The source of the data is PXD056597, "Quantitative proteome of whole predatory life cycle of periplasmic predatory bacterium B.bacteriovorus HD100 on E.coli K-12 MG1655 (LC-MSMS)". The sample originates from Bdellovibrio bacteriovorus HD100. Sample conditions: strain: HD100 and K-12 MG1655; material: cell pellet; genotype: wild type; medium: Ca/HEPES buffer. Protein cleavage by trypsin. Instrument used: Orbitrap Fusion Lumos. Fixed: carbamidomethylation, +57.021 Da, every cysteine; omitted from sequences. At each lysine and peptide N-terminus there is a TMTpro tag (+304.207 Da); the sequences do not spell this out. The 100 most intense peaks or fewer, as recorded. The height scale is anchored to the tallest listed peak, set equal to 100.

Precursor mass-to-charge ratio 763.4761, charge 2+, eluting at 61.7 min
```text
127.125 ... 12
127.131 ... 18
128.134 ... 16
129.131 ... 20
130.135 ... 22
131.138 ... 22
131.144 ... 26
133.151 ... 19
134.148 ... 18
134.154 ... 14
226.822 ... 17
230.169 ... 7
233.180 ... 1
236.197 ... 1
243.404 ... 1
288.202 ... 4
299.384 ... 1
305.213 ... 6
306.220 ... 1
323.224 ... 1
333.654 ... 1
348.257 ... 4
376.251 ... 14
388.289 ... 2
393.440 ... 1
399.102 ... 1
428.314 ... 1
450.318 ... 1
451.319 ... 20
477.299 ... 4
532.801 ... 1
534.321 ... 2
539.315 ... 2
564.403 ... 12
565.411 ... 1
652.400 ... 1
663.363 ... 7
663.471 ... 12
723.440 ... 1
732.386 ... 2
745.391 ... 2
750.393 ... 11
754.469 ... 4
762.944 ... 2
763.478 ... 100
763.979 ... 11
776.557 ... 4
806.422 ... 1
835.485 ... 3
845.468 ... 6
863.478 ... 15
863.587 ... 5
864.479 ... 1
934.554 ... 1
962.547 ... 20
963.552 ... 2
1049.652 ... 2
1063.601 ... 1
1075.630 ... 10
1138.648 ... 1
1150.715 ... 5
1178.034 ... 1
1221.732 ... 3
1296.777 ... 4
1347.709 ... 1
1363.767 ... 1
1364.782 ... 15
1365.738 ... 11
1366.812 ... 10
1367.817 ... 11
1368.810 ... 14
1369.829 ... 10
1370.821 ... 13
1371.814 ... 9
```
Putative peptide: ATGESIVLK
How sure: secure, 99%
PTMs: only the fixed ones
Formula: C56[13C]14H122N12[15N]4O20
Theoretical neutral mass: 1524.9372 Da
Precursor mass error: +0.3 ppm
Matched intensity: 74%
Cleavages seen: 8 of 8
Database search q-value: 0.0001
Neutral mass: 1524.938 Da
Residues whose order the peaks leave open: none
Peak annotations:
| m/z | ion |
|---|---|
| 127.125 | tag reporter |
| 127.131 | tag reporter |
| 128.134 | tag reporter |
| 129.131 | tag reporter |
| 130.135 | tag reporter |
| 131.138 | tag reporter |
| 131.144 | tag reporter |
| 133.151 | tag reporter |
| 134.148 | tag reporter |
| 134.154 | tag reporter |
| 305.213 | cleaved tag |
| 306.220 | cleaved tag M+1 |
| 348.257 | a1 |
| 376.251 | b1 |
| 451.319 | y1 |
| 477.299 | b2 |
| 534.321 | b3 |
| 564.403 | y2 |
| 565.411 | y2 M+1 |
| 663.363 | b4 |
| 663.471 | y3 |
| 732.386 | b5-18 |
| 750.393 | b5 |
| 754.469 | prec-18^2+ |
| 763.478 | prec^2+ |
| 763.979 | prec^2+ M+1 |
| 776.557 | y4 |
| 835.485 | a6 |
| 845.468 | b6-18 |
| 863.478 | b6 |
| 863.587 | y5 |
| 864.479 | b6 M+1 |
| 934.554 | a7 |
| 962.547 | b7 |
| 963.552 | b7 M+1 |
| 1049.652 | y7 |
| 1075.630 | b8 |